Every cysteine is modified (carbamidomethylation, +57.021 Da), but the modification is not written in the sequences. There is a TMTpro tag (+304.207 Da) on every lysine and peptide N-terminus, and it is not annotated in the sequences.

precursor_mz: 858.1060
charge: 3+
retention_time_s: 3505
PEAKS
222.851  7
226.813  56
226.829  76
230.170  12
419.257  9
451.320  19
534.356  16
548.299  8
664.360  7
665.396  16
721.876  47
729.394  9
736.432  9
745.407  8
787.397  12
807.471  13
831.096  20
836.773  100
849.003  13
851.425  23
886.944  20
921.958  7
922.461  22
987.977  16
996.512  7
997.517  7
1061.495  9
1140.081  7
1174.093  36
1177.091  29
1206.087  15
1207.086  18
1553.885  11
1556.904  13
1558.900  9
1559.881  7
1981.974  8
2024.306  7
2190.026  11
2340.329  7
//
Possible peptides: {"NEMSKEDMQAAMM[+15.9949]K": 0.75, "NEMSKEDMQAAM[+15.9949]MK": 0.20}
Source protein: Peptidyl-prolyl cis-trans isomerase (fkpA, Q6MK44)
Protein positions: 69-82
Species: Bdellovibrio bacteriovorus
Fragment matches, assuming the first: 451.32 [y1]; 729.39 [y3]; 419.26 [b1]; 548.30 [b2]; 664.36 [b6 2+]; 721.88 [b7 2+]; 787.40 [b8 2+]; 851.43 [b9 2+]; 886.94 [b10 2+]; 922.46 [b11 2+]; 987.98 [b12 2+]; 1061.50 [b13 2+]; 534.36 [y2-CH4SO]; 665.40 [y3-CH4SO]; 736.43 [y4-CH4SO]; 807.47 [y5-CH4SO]; 836.77 [precursor-CH4SO 3+]

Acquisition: In terms of species, the sample is from Bdellovibrio bacteriovorus HD100. Sample details: strain: HD100 and K-12 MG1655; material: cell pellet; genotype: wild type; medium: Ca/HEPES buffer. Digestion: trypsin. Mass spectrometer: Orbitrap Fusion Lumos.